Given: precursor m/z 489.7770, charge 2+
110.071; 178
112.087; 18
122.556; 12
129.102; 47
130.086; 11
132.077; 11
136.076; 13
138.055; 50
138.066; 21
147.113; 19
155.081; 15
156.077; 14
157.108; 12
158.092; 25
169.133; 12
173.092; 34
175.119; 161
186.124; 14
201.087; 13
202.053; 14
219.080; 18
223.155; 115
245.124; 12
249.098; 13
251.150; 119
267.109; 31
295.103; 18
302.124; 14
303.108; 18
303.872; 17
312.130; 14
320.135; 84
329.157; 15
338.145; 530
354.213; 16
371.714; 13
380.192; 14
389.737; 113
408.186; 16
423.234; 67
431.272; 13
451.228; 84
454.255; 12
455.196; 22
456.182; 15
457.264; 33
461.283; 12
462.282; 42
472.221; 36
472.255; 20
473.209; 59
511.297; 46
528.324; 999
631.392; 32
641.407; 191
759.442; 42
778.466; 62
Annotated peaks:
mz,ion
175.12,y1 +R
431.27,y4 +AGK
528.32,y5 +P
641.41,y6 +I
778.47,y7 +H
389.74,y7++
454.26,y8++ +E
201.09,b2 +AE
338.15,b3 +H
451.23,b4 +I
157.11,y1-H2O
158.09,y1-NH3
511.30,y5-NH3
320.14,b3-H2O
173.09,a2
423.23,a4
186.12,int. GK
223.16,int. HI-CO
249.10,int. EH-H2O
251.15,int. HI
267.11,int. EH
354.21,int. PAGK
380.19,int. EHI
110.07,imm H
112.09,imm R-NH3
Best candidate: AEHIPAGKR 0.99
Mods: none
Calculated monoisotopic mass: 977.5407 Da
Mass error: -1.2 ppm
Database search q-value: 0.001

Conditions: The sample was sourced from Homo sapiens. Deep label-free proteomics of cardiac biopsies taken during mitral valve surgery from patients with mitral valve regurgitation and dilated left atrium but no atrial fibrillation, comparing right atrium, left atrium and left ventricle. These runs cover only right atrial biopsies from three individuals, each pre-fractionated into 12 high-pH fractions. Sample details: material: right atrium biopsy; clinical group: mitral valve regurgitation; fraction: 12. The protease here was trypsin. Acquisition details: instrument Q Exactive, fragmentation HCD.